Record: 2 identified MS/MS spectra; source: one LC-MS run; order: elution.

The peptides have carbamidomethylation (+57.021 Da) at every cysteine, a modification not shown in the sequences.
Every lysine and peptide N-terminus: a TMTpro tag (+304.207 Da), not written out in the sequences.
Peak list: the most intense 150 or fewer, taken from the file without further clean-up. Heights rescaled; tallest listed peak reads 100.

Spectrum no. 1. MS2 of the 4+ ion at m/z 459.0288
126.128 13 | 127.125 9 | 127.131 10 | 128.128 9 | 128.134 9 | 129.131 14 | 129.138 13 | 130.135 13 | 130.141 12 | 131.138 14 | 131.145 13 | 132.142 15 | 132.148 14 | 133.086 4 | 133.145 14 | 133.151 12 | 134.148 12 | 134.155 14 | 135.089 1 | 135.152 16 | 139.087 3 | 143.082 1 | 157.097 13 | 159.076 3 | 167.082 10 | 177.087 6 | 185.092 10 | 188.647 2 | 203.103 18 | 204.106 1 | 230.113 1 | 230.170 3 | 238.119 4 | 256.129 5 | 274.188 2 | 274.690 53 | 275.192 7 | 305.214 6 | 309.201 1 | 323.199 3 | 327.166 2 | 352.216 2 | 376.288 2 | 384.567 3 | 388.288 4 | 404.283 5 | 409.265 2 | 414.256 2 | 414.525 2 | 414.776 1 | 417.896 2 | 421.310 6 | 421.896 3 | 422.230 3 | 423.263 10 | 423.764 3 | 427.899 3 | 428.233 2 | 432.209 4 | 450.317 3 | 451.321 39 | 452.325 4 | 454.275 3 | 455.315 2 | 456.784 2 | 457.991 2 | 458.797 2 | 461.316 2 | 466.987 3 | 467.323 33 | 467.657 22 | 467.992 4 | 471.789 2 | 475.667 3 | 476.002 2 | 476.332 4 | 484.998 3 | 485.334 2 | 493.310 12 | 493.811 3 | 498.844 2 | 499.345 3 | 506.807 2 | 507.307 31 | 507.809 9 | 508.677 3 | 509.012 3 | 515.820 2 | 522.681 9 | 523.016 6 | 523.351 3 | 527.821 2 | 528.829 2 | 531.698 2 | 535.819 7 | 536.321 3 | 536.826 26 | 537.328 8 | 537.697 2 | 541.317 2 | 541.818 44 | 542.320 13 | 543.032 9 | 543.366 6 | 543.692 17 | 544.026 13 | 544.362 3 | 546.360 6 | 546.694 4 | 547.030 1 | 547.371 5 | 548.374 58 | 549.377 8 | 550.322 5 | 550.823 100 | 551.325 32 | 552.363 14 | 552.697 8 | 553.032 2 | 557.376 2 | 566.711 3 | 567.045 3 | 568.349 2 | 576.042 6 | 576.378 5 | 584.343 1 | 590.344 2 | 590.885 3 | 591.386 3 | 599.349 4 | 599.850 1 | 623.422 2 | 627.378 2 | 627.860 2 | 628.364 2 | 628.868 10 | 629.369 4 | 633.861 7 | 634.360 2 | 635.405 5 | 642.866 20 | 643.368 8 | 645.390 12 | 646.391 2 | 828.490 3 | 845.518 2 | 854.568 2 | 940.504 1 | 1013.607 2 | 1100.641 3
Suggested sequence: RLPSSPASPSPK as its M+1 isotope (99%)
Bond coverage: 8 of 11; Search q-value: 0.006; Species: Mus musculus
Marked peaks: y1 = 451.321 | y2 = 548.374 | y2^2 = 274.690 | y3 = 635.405 | b1 = 461.316 | b5 = 845.518 | b5^2 = 423.263 | b6^2 = 471.789 | b7 = 1013.607 | b7^2 = 507.307 | b8 = 1100.641 | b8^2 = 550.823 | b9^2 = 599.349 | b10^2 = 642.866 | y3-18^2 = 309.201 | b2-17 = 557.376 | b5-17 = 828.490 | b5-18^2 = 414.256 | b8-18^2 = 541.818 | b9-18^2 = 590.344 | b10-18^2 = 633.861 | p-18^4 = 454.275 | int PS-28 = 157.097 | int AS = 159.076 | int PS-18 = 167.082 | int PS = 185.092 | int SPA-18 = 238.119 | int SPA = 256.129 | whole tag = 305.214 | tag reporter = 126.128 | tag reporter = 127.125 | tag reporter = 127.131 | tag reporter = 128.128 | tag reporter = 128.134 | tag reporter = 129.131 | tag reporter = 129.138 | tag reporter = 130.135 | tag reporter = 130.141 | tag reporter = 131.138 | tag reporter = 131.145 | tag reporter = 132.142 | tag reporter = 132.148 | tag reporter = 133.145 | tag reporter = 133.151 | tag reporter = 134.148 | tag reporter = 134.155 | tag reporter = 135.152 | y2^2+i = 275.192 | b5^2+i = 423.764 | y1+i = 452.325 | b7^2+i = 507.809 | b8-18^2+i = 542.320 | y2+i = 549.377 | b8^2+i = 551.325 | b9^2+i = 599.850 | b10-18^2+i = 634.360 | b10^2+i = 643.368

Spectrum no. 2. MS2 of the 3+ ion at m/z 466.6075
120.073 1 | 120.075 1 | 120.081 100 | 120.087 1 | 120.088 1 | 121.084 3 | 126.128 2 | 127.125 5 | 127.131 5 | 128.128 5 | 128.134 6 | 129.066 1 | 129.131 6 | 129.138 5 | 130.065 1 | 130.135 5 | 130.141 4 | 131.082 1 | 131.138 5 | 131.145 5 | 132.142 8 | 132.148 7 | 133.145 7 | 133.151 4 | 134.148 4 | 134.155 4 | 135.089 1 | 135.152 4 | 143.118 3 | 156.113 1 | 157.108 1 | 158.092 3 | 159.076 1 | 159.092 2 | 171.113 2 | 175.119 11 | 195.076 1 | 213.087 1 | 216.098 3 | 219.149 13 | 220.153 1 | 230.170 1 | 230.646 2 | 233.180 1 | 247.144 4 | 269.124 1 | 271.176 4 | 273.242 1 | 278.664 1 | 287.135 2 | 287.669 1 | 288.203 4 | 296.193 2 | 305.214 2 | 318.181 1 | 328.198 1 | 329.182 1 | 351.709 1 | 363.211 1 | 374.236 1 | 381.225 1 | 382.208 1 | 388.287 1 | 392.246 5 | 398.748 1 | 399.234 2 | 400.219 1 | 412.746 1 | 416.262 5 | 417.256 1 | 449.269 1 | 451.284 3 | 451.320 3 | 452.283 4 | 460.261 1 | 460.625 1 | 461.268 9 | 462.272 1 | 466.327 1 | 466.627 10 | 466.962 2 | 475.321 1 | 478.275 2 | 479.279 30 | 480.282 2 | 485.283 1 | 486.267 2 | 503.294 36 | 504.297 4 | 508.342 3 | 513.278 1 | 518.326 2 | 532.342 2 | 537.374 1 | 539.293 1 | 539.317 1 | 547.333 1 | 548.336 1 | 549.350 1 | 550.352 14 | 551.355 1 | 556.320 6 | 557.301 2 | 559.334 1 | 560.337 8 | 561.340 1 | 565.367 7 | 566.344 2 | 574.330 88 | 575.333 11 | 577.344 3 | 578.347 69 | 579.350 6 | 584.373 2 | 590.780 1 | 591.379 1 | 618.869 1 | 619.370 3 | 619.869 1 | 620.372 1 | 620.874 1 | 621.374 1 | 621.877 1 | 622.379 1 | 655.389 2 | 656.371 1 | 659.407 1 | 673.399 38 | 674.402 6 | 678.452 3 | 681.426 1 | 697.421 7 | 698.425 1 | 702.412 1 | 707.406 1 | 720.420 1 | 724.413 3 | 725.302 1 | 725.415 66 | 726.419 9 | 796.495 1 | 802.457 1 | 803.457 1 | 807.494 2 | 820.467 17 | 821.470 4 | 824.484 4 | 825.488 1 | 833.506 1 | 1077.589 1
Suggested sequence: SSVFVASQLR (99%)
Bond coverage: 9 of 9; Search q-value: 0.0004; Species: Mus musculus
Marked peaks: y1 = 175.119 | y2 = 288.203 | y3 = 416.262 | y4 = 503.294 | y5 = 574.330 | y5^2 = 287.669 | y6 = 673.399 | y7 = 820.467 | b1 = 392.246 | b2 = 479.279 | b3 = 578.347 | b4 = 725.415 | b5 = 824.484 | y1-18 = 157.108 | y1-17 = 158.092 | y2-17 = 271.176 | y3-17 = 399.234 | y4-18 = 485.283 | y4-17 = 486.267 | y5-18 = 556.320 | y5-17 = 557.301 | y5-18^2 = 278.664 | y6-18 = 655.389 | y6-17 = 656.371 | y6-18^2 = 328.198 | y7-18 = 802.457 | b2-18 = 461.268 | b3-18 = 560.337 | b4-18 = 707.406 | a2 = 451.284 | a3 = 550.352 | a4 = 697.421 | int AS-28 = 131.082 | int VA-28 = 143.118 | int AS = 159.076 | int VA = 171.113 | int SQ = 216.098 | int VF-28 = 219.149 | int VF = 247.144 | int ASQ-18 = 269.124 | int ASQ = 287.135 | int FVA = 318.181 | int SQL = 329.182 | int ASQL = 400.219 | imm F = 120.081 | whole tag = 305.214 | tag reporter = 126.128 | tag reporter = 127.125 | tag reporter = 127.131 | tag reporter = 128.128 | tag reporter = 128.134 | tag reporter = 129.131 | tag reporter = 129.138 | tag reporter = 130.135 | tag reporter = 130.141 | tag reporter = 131.138 | tag reporter = 131.145 | tag reporter = 132.142 | tag reporter = 132.148 | tag reporter = 133.145 | tag reporter = 133.151 | tag reporter = 134.148 | tag reporter = 134.155 | tag reporter = 135.152 | imm F+i = 121.084 | int VF-28+i = 220.153 | b2-18+i = 462.272 | b2+i = 480.282 | y4+i = 504.297 | a3+i = 551.355 | b3-18+i = 561.340 | y5+i = 575.333 | b3+i = 579.350 | y6+i = 674.402 | a4+i = 698.425 | b4+i = 726.419 | y7-18+i = 803.457 | y7+i = 821.470 | b5+i = 825.488

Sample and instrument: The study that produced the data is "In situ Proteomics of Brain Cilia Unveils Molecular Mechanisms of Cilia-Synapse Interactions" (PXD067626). The sample was obtained from Mus musculus. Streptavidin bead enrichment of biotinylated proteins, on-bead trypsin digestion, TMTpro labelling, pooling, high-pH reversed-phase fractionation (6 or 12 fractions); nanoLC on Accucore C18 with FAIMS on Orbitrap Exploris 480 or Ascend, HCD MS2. Experimental condition: extract: streptavidin-enriched biotinylated proteins; fraction: fraction 10. The proteins had been digested by trypsin. The peptide ions were fragmented by HCD.